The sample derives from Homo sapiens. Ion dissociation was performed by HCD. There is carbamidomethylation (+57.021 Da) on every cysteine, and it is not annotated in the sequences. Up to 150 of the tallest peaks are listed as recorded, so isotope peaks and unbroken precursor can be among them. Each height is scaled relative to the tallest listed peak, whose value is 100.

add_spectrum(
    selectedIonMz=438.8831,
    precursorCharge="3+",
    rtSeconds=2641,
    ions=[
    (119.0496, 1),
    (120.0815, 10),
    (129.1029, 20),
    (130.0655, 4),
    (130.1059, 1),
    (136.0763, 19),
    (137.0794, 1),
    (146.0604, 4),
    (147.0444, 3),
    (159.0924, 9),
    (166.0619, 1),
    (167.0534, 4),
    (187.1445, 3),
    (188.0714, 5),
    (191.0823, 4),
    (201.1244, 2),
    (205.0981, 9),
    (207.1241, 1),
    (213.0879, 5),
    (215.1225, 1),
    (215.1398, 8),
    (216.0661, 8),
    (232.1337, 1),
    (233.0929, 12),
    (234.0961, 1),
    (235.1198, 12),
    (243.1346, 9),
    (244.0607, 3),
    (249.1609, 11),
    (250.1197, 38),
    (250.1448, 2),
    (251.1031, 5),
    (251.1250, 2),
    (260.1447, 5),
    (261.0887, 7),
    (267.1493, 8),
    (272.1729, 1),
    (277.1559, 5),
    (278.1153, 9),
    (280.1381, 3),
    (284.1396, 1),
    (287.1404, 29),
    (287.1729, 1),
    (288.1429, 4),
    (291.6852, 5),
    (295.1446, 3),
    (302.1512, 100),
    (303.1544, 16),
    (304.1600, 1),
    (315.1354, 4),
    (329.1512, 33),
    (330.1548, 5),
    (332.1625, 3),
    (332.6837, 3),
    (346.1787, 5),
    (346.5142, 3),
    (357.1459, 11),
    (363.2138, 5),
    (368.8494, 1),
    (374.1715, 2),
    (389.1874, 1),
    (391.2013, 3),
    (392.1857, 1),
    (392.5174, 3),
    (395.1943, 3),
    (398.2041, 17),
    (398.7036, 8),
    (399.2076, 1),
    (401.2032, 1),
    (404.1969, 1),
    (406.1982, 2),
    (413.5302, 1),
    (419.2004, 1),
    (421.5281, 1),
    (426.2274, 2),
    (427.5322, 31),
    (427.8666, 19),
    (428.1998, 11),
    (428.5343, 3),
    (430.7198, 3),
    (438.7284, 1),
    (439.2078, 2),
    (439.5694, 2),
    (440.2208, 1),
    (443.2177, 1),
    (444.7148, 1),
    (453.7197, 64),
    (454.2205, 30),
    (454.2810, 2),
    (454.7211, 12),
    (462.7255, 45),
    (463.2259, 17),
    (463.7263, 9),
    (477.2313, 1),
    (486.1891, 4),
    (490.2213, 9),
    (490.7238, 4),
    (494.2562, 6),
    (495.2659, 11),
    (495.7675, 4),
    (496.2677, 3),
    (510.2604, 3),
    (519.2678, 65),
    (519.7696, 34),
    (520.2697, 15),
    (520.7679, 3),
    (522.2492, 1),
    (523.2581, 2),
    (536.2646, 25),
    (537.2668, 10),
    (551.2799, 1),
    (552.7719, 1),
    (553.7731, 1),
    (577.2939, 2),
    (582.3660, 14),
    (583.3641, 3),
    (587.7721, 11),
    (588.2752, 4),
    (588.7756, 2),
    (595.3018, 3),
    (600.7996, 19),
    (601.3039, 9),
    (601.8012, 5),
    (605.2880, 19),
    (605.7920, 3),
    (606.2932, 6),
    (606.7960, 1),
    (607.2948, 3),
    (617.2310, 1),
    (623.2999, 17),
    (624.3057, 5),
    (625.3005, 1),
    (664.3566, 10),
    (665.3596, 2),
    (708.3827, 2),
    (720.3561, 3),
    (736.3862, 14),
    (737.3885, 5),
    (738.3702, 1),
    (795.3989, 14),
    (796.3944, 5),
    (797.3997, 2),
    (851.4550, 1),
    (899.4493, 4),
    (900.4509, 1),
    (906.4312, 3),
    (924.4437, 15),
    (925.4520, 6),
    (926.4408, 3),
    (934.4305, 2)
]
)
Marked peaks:
205.0981,y(1)
302.1512,y(2)
536.2646,y(4)
664.3566,y(5)
332.6837,y(5)++
795.3989,y(6)
398.2041,y(6)++
924.4437,y(7)
462.7255,y(7)++
519.2678,y(8)++
346.5142,y(8)+++
600.7996,y(9)++
278.1153,b(2)
391.2013,b(3)
284.1396,y(2)-H2O
906.4312,y(7)-H2O
453.7197,y(7)-H2O++
510.2604,y(8)-H2O++
261.0887,b(2)-NH3
374.1715,b(3)-NH3
250.1197,a(2)
207.1241,internal PH-CO
215.1398,internal IE-CO
235.1198,internal PH
243.1346,internal IE
249.1609,internal YI-CO
260.1447,internal MK
277.1559,internal YI
363.2138,internal KPH
389.1874,internal EMK
406.1982,internal YIE
494.2562,internal MKPH
136.0763,imm(Y)
159.0924,imm(W)
137.0794,imm(Y) M+1
251.1250,a(2) M+1
303.1544,y(2) M+1
304.1600,y(2) M+2
398.7036,y(6)++ M+1
399.2076,y(6)++ M+2
454.2205,y(7)-H2O++ M+1
454.7211,y(7)-H2O++ M+2
463.2259,y(7)++ M+1
463.7263,y(7)++ M+2
519.7696,y(8)++ M+1
520.2697,y(8)++ M+2
520.7679,y(8)++ M+3
537.2668,y(4) M+1
601.3039,y(9)++ M+1
601.8012,y(9)++ M+2
665.3596,y(5) M+1
925.4520,y(7) M+1
ID: NYIEMKPHPW - 99%
Chemical formula: C62H87N15O15S | Theoretical neutral mass: 1313.6227 Da | Error: +3.6 ppm | Explained intensity: 60% | Stretches of unproven order: P7-H8